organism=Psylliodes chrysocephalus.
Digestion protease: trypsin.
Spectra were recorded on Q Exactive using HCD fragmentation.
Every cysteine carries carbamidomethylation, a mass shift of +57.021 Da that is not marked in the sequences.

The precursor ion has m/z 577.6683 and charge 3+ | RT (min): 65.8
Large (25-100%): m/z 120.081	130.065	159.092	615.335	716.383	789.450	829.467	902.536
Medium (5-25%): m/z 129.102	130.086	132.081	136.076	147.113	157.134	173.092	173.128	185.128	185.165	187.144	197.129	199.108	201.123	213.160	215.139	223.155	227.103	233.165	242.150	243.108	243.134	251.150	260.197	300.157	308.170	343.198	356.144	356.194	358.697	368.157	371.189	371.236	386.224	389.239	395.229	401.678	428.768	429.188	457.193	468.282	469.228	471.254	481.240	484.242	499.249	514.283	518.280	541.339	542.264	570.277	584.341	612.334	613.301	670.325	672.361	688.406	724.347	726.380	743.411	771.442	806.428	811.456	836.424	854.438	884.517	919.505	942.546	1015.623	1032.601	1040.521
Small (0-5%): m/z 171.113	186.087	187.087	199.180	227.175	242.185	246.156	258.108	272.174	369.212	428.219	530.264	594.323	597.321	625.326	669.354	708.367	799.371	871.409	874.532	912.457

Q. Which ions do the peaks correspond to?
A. 147.113 = y(1) +K | 260.197 = y(2) +L | 389.239 = y(3) +E | 518.280 = y(4) +E | 615.335 = y(5) +P | 308.170 = y(5)^2 | 716.383 = y(6) +T | 358.697 = y(6)^2 | 829.467 = y(7) +L | 942.546 = y(8) +L | 242.185 = b(2) +KL | 541.339 = b(5) +ELG | 688.406 = b(6) +F | 789.450 = b(7) +T | 395.229 = b(7)^2 | 902.536 = b(8) +L | 1015.623 = b(9) +L | 129.102 = y(1)-18 | 130.086 = y(1)-17 | 597.321 = y(5)-18 | 811.456 = y(7)-18 | 771.442 = b(7)-18 | 386.224 = b(7)-18^2 | 884.517 = b(8)-18 | 300.157 = int. ELG | 356.144 = int. PEE | 457.193 = int. TPEE | 469.228 = int. PEEL | 120.081 = Imm-F

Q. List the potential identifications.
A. KLELGFTLLTPEELK
Assignment confidence: 0.99
Also possible: none in contention

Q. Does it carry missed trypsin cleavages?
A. Uncut after K1; total 1.